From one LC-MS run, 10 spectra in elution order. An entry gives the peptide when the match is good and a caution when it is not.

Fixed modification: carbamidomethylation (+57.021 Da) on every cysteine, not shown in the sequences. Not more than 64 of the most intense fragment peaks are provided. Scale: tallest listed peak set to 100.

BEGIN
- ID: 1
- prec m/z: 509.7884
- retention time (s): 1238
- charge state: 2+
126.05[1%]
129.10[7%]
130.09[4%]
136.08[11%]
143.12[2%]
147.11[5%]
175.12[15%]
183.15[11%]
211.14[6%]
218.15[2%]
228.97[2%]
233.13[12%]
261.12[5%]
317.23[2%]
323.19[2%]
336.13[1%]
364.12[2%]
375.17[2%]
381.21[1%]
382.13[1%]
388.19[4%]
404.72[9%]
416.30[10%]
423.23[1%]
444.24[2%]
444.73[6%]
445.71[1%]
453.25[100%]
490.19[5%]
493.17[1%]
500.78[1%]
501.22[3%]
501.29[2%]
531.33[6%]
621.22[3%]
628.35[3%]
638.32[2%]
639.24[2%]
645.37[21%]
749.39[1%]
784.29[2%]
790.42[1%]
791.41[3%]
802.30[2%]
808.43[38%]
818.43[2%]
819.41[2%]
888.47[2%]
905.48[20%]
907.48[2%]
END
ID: LPYNDVK[Methyl]R, probability 0.90
Theoretical neutral mass: 1017.5607 Da
Precursor mass error: +1.5 ppm
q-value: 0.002
Stretches of unproven order: none
Peaks accounted for: 175.12 [y1], 317.23 [y2], 416.30 [y3], 531.33 [y4], 645.37 [y5], 323.19 [y5²⁺], 808.43 [y6], 404.72 [y6²⁺], 905.48 [y7], 453.25 [y7²⁺], 211.14 [b2], 628.35 [y5-NH3], 790.42 [y6-H2O], 791.41 [y6-NH3], 444.24 [y7-H2O²⁺], 444.73 [y7-NH3²⁺], 183.15 [a2], 500.78 [precursor-H2O²⁺], 233.13 [internal PY-CO], 261.12 [internal PY], 375.17 [internal PYN], 490.19 [internal PYND], 136.08 [immonium Y]

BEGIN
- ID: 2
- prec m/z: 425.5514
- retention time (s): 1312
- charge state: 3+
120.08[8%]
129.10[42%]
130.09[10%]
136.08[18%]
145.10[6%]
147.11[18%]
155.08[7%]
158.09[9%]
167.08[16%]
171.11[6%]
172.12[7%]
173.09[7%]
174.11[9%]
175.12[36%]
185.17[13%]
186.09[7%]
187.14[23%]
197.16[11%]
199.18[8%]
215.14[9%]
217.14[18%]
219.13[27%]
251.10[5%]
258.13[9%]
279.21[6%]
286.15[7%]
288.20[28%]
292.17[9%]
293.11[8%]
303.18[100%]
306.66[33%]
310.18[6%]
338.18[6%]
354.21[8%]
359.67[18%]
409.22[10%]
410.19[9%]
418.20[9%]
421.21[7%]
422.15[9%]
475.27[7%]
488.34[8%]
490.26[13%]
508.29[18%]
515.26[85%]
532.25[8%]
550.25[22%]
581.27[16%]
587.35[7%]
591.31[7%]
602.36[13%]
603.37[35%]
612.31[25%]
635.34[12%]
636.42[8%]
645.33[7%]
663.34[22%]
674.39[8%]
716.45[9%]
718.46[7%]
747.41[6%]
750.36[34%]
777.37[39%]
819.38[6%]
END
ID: no confident match

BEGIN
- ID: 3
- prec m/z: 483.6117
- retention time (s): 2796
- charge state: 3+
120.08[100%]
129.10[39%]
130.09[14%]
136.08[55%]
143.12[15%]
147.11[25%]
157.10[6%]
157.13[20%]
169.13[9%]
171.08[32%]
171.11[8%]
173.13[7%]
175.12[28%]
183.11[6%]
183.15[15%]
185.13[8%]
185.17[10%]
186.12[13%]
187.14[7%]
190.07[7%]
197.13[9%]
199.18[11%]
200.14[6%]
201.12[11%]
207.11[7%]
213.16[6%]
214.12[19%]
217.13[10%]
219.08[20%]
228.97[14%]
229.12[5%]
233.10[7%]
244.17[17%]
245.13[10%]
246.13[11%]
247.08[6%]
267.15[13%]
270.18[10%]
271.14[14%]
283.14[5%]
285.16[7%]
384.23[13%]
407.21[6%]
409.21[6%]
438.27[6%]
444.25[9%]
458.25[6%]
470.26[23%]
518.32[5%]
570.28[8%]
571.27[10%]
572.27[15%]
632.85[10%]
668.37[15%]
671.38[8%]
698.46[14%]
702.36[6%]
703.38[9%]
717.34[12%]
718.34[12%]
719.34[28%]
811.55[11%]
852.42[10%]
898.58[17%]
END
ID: IAGGDHSITLPVLR, probability 0.99
Theoretical neutral mass: 1447.8147 Da
Precursor mass error: -1.0 ppm
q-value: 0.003
Stretches of unproven order: G3-D5, L10-L13
Peaks accounted for: 175.12 [y1], 698.46 [y6], 811.55 [y7], 898.58 [y8], 518.32 [y9²⁺], 632.85 [y12²⁺], 668.37 [y13²⁺], 185.13 [b2], 852.42 [b9], 157.13 [a2]

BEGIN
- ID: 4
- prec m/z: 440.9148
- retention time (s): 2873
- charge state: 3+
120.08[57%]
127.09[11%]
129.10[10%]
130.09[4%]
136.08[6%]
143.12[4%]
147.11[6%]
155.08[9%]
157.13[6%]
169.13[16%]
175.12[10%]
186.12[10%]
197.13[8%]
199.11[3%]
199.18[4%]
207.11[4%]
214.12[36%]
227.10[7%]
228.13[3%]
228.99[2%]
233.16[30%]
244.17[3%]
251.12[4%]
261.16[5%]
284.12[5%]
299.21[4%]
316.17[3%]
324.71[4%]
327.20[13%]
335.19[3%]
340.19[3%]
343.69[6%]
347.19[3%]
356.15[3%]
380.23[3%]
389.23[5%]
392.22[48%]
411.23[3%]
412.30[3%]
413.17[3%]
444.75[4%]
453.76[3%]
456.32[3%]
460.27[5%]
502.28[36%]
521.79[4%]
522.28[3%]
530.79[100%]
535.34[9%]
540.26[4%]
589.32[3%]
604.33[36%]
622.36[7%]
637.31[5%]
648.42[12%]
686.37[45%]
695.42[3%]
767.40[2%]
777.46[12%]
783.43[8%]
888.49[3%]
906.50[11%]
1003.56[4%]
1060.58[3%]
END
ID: IFGPEEIK[Methyl]AFR, probability 0.85
Theoretical neutral mass: 1319.7238 Da
Precursor mass error: -0.9 ppm
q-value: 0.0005
Stretches of unproven order: K8-F10
Peaks accounted for: 175.12 [y1], 535.34 [y4], 648.42 [y5], 324.71 [y5²⁺], 777.46 [y6], 389.23 [y6²⁺], 906.50 [y7], 453.76 [y7²⁺], 1003.56 [y8], 502.28 [y8²⁺], 335.19 [y8³⁺], 1060.58 [y9], 530.79 [y9²⁺], 604.33 [y10²⁺], 261.16 [b2], 380.23 [y6-H2O²⁺], 888.49 [y7-H2O], 444.75 [y7-H2O²⁺], 521.79 [y9-H2O²⁺], 522.28 [y9-NH3²⁺], 233.16 [a2], 127.09 [internal GP-CO], 155.08 [internal GP], 199.11 [internal PE-CO], 227.10 [internal PE], 284.12 [internal GPE], 356.15 [internal PEE], 413.17 [internal GPEE], 120.08 [immonium F]

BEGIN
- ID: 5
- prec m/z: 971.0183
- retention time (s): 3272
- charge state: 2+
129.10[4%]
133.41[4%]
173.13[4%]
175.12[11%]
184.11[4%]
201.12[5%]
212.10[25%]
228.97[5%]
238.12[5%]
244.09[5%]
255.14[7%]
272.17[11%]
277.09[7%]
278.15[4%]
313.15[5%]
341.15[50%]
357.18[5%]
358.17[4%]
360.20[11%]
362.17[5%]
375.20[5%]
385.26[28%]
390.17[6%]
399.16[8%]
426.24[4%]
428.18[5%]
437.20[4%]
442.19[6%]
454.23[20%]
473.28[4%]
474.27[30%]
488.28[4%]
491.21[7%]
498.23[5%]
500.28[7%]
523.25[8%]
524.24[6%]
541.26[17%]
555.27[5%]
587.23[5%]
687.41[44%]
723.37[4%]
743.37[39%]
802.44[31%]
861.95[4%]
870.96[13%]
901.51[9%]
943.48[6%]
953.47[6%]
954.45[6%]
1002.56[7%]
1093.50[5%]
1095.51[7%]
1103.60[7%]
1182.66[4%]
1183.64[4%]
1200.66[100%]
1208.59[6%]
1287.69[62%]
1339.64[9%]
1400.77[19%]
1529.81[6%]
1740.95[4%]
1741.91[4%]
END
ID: VTPSQLSPESINSLIAQ[Deamidated]R, probability 0.60
Peaks accounted for: 175.12 [y1], 375.20 [y3], 488.28 [y4], 802.44 [y7], 1002.56 [y9], 870.96 [y16²⁺], 201.12 [b2], 358.17 [y3-NH3], 861.95 [y16-H2O²⁺], 173.13 [a2]

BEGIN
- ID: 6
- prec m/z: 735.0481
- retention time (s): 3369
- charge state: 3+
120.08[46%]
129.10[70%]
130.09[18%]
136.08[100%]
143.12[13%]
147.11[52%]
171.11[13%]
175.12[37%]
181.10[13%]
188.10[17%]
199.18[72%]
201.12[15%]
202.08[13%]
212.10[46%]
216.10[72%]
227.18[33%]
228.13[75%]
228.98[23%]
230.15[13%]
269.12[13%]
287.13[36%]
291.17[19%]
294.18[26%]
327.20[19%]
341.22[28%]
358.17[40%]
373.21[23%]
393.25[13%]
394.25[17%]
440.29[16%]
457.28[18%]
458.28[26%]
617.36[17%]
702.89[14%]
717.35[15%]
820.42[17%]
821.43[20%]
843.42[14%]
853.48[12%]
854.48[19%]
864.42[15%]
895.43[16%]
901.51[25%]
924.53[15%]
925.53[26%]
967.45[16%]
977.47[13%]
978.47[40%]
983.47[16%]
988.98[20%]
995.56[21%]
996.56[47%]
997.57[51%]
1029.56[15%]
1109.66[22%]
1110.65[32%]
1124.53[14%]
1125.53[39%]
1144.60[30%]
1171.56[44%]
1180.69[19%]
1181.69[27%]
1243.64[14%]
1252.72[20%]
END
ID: LLYQN[Deamidated]GLTKPEDLVMNPEK, probability 0.80
Peaks accounted for: 147.11 [y1], 373.21 [y3], 1171.56 [y10], 843.42 [y15²⁺], 988.98 [y17²⁺], 227.18 [b2], 129.10 [y1-H2O], 130.09 [y1-NH3], 199.18 [a2], 327.20 [internal TKP], 136.08 [immonium Y]

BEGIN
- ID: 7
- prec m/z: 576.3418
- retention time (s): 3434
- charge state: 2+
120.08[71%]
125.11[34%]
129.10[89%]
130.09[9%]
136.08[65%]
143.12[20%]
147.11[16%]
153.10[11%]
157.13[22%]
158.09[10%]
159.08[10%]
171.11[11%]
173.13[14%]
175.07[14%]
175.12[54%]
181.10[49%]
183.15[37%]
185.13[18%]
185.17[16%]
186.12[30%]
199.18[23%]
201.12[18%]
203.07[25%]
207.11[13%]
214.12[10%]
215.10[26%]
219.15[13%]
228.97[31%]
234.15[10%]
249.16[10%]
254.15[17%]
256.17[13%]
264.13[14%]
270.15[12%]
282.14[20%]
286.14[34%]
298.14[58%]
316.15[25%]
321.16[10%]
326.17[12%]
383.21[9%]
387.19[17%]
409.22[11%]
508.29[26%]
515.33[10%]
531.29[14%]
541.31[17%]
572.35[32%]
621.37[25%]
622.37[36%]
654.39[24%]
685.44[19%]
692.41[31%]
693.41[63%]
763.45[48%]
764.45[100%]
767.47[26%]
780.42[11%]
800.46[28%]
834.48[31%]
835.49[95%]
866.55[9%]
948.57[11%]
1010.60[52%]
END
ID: VDAVIISIGHK, probability 0.85
Theoretical neutral mass: 1150.6710 Da
Precursor mass error: -1.7 ppm
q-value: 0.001
Stretches of unproven order: V1-D2, S7-H10
Peaks accounted for: 147.11 [y1], 541.31 [y5], 654.39 [y6], 767.47 [y7], 866.55 [y8], 215.10 [b2], 286.14 [b3], 129.10 [y1-H2O], 130.09 [y1-NH3]

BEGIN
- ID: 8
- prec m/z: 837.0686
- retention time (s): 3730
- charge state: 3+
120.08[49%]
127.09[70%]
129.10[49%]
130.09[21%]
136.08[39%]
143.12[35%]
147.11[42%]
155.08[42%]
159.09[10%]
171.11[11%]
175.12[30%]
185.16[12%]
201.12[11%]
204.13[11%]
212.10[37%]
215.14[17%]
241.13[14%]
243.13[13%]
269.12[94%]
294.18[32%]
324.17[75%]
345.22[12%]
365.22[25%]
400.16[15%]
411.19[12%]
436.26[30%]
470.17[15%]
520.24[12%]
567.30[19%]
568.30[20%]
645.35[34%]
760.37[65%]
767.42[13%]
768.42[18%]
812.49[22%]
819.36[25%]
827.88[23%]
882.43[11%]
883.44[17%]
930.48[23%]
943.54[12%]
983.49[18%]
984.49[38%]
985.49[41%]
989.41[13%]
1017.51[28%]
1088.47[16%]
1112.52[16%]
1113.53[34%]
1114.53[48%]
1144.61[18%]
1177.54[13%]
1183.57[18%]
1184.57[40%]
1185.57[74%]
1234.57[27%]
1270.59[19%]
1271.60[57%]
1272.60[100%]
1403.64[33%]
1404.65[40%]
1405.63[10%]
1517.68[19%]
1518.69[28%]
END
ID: TLK[Methyl]LNVEMSNMGCSGIDGGWGLR, probability 0.65; alternatively TLKLNVE[Methyl]MSNMGCSGIDGGWGLR, probability 0.20
Peaks accounted for, taking the likeliest candidate: 175.12 [y1], 345.22 [y3], 645.35 [y6], 760.37 [y7], 930.48 [y9], 1017.51 [y10], 1177.54 [y11], 1234.57 [y12], 215.14 [b2], 812.49 [b7], 943.54 [b8], 1144.61 [b10], 159.09 [immonium W]

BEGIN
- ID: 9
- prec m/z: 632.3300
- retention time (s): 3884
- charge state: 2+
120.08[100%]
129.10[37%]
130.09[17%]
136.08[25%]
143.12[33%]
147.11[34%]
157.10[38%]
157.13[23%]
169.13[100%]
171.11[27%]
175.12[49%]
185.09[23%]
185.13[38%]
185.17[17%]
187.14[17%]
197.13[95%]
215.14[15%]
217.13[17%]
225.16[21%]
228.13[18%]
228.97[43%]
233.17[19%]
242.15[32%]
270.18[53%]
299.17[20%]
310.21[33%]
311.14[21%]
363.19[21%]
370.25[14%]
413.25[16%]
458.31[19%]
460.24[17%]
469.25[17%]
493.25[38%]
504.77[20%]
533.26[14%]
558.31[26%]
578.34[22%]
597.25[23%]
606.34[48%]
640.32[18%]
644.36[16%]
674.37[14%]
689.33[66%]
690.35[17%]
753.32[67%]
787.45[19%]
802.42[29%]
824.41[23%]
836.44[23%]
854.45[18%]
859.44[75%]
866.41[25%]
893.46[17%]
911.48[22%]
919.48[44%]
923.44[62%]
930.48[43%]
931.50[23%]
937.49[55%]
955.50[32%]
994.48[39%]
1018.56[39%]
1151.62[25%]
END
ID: VGLAGLGVM[Oxidation]GW[Dioxidation]R, probability 0.85
Theoretical neutral mass: 1262.6441 Da
Precursor mass error: +1.0 ppm
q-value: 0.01
Stretches of unproven order: V1-G2, L6-V8, M9-W11
Peaks accounted for: 175.12 [y1], 597.25 [y4], 866.41 [y7], 923.44 [y8], 994.48 [y9], 157.10 [b2], 270.18 [b3], 689.33 [y6-CH4SO], 802.42 [y7-CH4SO], 859.44 [y8-CH4SO], 930.48 [y9-CH4SO], 129.10 [a2]

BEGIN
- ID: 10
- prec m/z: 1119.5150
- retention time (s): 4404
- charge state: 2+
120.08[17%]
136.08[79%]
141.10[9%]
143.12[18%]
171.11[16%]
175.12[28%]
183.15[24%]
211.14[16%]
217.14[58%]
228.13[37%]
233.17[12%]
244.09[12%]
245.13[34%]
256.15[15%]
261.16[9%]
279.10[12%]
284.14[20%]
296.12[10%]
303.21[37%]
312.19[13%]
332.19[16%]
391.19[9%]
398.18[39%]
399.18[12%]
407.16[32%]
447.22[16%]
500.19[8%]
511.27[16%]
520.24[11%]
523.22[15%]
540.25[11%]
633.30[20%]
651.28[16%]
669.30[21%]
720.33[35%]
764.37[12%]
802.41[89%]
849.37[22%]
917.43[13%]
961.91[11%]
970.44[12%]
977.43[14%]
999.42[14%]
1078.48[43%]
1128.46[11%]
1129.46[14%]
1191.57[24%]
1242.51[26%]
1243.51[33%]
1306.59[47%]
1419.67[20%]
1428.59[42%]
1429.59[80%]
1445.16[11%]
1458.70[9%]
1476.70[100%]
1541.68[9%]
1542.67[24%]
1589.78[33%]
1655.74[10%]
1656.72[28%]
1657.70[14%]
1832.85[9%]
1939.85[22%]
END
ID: AVGAPWN[Deamidated]IWNENTDFMSER, probability 0.70; alternatively AVGAPWNIWNENTDFMSER isolated at M+1, probability 0.15
Peaks accounted for, taking the likeliest candidate: 175.12 [y1], 391.19 [y3], 669.30 [y5], 999.42 [y8], 1128.46 [y9], 1242.51 [y10], 1428.59 [y11], 1541.68 [y12], 1656.72 [y13], 1939.85 [y15], 970.44 [y15²⁺], 171.11 [b2], 228.13 [b3], 961.91 [y15-NH3²⁺], 143.12 [a2], 120.08 [immonium F], 1129.46 [y9 iso1], 1243.51 [y10 iso1]

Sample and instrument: Recorded for this sample: organism: Metallosphaera javensis; material: whole cells; treatment: none (host monoculture). The proteins were cleaved with trypsin. The instrument in this experiment was Orbitrap Exploris 480; ions were fragmented by HCD.